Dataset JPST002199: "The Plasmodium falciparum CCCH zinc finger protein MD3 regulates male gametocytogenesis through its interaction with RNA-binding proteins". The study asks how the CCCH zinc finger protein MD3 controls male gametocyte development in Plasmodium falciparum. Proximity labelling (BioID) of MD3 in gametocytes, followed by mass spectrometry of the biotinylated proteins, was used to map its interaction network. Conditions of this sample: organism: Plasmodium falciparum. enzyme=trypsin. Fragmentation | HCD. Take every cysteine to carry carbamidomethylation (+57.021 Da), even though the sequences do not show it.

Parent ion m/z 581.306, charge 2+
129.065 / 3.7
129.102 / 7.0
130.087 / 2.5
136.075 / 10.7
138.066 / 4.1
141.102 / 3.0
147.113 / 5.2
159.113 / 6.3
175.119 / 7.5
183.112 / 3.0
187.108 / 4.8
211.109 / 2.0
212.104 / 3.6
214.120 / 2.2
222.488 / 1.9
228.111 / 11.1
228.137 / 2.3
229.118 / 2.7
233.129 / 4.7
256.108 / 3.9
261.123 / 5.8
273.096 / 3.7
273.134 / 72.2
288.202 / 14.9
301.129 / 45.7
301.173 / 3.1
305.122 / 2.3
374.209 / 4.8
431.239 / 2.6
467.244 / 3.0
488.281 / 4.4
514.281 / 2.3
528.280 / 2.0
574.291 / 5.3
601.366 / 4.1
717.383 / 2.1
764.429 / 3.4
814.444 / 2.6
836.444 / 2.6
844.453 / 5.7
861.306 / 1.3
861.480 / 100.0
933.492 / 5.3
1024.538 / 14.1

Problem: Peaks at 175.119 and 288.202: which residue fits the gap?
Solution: Peak-to-peak difference 113.083; matches leucine or isoleucine (L/I), residue mass 113.084.

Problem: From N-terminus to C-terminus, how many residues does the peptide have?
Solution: 9 residues.

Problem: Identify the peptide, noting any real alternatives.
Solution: HYPYLAELR
Certainty: confident, 99%
Other possibilities: none found

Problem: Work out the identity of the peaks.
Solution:
175.119,y1
288.202,y2
488.281,y4
601.366,y5
764.429,y6
861.480,y7
1024.538,y8
301.129,b2
374.209,y6-17^2
844.453,y7-17
273.134,a2
233.129,int(YP-28)
261.123,int(YP)
136.075,Y immonium

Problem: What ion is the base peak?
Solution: That's y7 at m/z 861.480, in other words the last 7 residues (PYLAELR), charge 1+.